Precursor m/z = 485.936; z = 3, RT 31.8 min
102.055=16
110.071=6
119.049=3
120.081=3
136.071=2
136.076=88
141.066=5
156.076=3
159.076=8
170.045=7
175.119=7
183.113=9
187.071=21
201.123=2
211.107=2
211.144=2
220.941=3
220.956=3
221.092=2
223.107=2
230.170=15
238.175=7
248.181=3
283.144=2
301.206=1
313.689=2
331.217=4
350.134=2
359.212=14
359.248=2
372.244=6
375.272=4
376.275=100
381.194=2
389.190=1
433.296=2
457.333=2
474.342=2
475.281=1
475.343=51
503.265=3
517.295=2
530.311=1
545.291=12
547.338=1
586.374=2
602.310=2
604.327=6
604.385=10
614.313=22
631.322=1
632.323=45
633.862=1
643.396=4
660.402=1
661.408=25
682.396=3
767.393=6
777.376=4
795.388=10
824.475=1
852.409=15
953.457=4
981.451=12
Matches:
1. [TMT6plex]-EWSYGEVK[TMT6plex] [confident]
Modifications: a TMT 6/10/11-plex tag on the N-terminus and a TMT 6/10/11-plex tag on K8; Monoisotopic mass: 1454.7811 Da; Matched intensity: 84%; Cleavages seen: 7 of 7; Source protein: DNA-directed RNA polymerase subunit beta' (rpoC, A0A6P1ZI03); Position in protein: 37-44; Measured neutral mass: 1454.786 Da
Annotation: imm E = 102.055, imm Y = 136.076, internal-GE-28 = 159.076, internal-GE = 187.071, internal-YG = 221.092, whole tag = 230.170, y2(2+) = 238.175, a1 = 331.217, internal-YGE = 350.134, b1 = 359.212, y1-17 = 359.248, y1 = 376.275, y2-18 = 457.333, y2 = 475.343, a2 = 517.295, b2 = 545.291, y3-18 = 586.374, a3 = 604.327, y3 = 604.385, b3-18 = 614.313, b3 = 632.323, y4-18 = 643.396, y4 = 661.408, a4 = 767.393, b4-18 = 777.376, b4 = 795.388, y5 = 824.475, b5 = 852.409, a6 = 953.457, b6 = 981.451

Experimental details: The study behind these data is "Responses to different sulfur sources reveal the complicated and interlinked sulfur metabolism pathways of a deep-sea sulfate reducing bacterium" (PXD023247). Derived from Oceanidesulfovibrio marinus. Sample conditions: run type: fraction series; strain: CS1; material: cells. Digest: trypsin. Instrument: Q Exactive Plus (fragmentation by HCD).